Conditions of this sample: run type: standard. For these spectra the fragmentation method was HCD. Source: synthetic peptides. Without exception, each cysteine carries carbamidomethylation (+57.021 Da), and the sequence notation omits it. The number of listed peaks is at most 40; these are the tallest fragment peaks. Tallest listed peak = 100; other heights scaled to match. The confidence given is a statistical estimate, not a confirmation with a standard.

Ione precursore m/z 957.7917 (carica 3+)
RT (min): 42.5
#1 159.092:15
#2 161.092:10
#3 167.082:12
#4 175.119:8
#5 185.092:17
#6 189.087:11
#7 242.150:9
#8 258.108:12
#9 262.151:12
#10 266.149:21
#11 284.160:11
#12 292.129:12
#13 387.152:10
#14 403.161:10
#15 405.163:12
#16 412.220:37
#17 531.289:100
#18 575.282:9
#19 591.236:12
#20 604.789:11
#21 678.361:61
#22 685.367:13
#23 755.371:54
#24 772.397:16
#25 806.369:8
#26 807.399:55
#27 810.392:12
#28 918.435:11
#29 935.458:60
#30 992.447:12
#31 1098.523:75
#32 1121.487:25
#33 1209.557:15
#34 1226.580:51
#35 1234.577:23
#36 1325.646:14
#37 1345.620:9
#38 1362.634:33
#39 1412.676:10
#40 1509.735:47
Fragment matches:
159.092 immonium W
161.092 a2
167.082 PS-H2O internal
175.119 y1
185.092 PS internal
189.087 b2
242.150 LQ internal
258.108 b3-H2O
262.151 y2
266.149 y5(2+)
284.160 PSV internal
292.129 QY internal
387.152 b4-H2O
403.161 SEW internal
405.163 b4
412.220 QPSV internal
531.289 y5
575.282 PSVQY internal
591.236 b5
604.789 y10-H2O(2+)
678.361 y6
755.371 y13(2+)
806.369 b7
807.399 y7
810.392 y14-H2O(2+)
918.435 y8-NH3
935.458 y8
992.447 b8
1098.523 y9
1121.487 b9
1209.557 y10-NH3
1226.580 y10
1234.577 b10
1325.646 y11
1362.634 b11
1412.676 y12
1509.735 y13
Putative peptide: TSSEWSKWELQPSVQYQEFPTASR
Match probability: 99%
Next best: none close
PTMs: none
Mass error: +0.7 ppm
Share of listed intensity explained: 96%